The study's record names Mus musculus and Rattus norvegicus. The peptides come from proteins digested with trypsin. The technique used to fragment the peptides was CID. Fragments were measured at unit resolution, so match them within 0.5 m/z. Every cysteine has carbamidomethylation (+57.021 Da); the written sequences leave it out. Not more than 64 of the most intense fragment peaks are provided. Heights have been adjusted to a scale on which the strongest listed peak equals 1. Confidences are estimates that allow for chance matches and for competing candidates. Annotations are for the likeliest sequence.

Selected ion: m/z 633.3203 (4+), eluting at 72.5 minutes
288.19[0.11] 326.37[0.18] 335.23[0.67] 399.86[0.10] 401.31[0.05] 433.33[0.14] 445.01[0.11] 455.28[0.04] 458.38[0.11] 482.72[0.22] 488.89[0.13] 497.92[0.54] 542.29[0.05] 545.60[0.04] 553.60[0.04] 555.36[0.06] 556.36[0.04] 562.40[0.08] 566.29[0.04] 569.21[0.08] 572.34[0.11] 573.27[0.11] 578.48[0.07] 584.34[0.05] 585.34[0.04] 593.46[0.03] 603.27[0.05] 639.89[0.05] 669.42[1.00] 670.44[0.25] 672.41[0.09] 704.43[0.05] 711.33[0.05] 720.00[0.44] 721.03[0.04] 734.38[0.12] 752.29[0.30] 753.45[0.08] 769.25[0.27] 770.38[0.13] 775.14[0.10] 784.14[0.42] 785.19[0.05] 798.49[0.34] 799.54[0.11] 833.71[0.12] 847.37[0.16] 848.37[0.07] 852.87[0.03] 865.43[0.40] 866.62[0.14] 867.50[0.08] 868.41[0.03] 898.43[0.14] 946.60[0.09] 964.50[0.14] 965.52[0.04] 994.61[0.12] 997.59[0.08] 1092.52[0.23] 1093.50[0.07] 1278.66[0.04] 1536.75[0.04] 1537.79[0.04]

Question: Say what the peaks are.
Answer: 669.42 -> y(6), 335.23 -> y(6)++, 497.92 -> y(9)++, 720.00 -> y(12)++, 784.14 -> y(13)++, 865.43 -> b(8), 798.49 -> y(7), 752.29 -> b(7), 769.25 -> b(13)++, 670.44 -> y(6) isotope, 1092.52 -> b(10), 482.72 -> b(9)++, 847.37 -> b(8)-H2O, 964.50 -> b(9), 866.62 -> b(8) isotope, 433.33 -> b(8)++, 833.71 -> y(14)++, 994.61 -> y(9), 734.38 -> b(7)-H2O, 572.34 -> y(5), 458.38 -> y(4), 799.54 -> y(7) isotope, 288.19 -> y(2), 399.86 -> y(7)++, 775.14 -> y(13)-H2O++, 946.60 -> y(16)-H2O++ or b(9)-H2O, 562.40 -> y(10)++, 753.45 -> b(7) isotope, 1093.50 -> b(10) isotope, 848.37 -> b(8)-H2O isotope, 555.36 -> y(5)-NH3, 603.27 -> b(6)-H2O, 639.89 -> b(11)++, 704.43 -> b(12)++, 401.31 -> y(3), 1536.75 -> b(13), 1537.79 -> b(13) isotope, 965.52 -> b(9) isotope, 1278.66 -> b(11)

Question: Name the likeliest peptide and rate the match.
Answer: M[+15.9949]LSATTMIVQWEEPVEPNGLIR
Confidence: 95%

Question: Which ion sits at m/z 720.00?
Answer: The signal at m/z 720.00 corresponds to y(12)++, namely the last 12 residues (WEEPVEPNGLIR), charge 2+.